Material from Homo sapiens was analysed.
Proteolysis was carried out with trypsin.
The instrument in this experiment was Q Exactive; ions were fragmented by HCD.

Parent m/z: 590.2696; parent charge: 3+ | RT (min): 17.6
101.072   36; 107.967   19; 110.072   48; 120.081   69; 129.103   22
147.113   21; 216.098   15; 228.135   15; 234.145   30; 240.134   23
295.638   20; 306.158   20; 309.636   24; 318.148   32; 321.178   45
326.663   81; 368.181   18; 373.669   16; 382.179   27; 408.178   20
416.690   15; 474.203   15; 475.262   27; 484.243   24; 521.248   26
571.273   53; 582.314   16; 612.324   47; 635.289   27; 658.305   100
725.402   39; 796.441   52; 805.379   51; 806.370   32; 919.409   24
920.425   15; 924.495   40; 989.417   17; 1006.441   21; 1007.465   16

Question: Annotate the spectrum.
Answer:
ion	m/z
y1 +K	147.113
y2 +S	234.145
y3 +S	321.178
y4 +Y	484.243
y5 +S	571.273
y6 +S	658.305
y7 +F	805.379
y8 +N	919.409
y9 +S	1006.441
b3 +PAH	306.158
b5 +SQ	521.248
b6 +N	635.289
b6(2+)	318.148
b7(2+) +Q	382.179
y1-18	129.103
y9-17	989.417
b6-17(2+)	309.636
b7-17(2+)	373.669
b8-18(2+)	416.690
b9-17(2+)	474.203
int. SQ	216.098
imm Q	101.072
imm H	110.072
imm F	120.081

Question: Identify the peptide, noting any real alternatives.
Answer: PAHSQNQSNFSSYSSK
Match probability: 0.99

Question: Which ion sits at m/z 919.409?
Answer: m/z: 919.409 | Ion: y8 | Description: the last 8 residues (NFSSYSSK), charge 1+

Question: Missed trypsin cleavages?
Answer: None.

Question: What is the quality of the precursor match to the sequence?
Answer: Theoretical m/z = 590.2677, thus error = +3.2 ppm.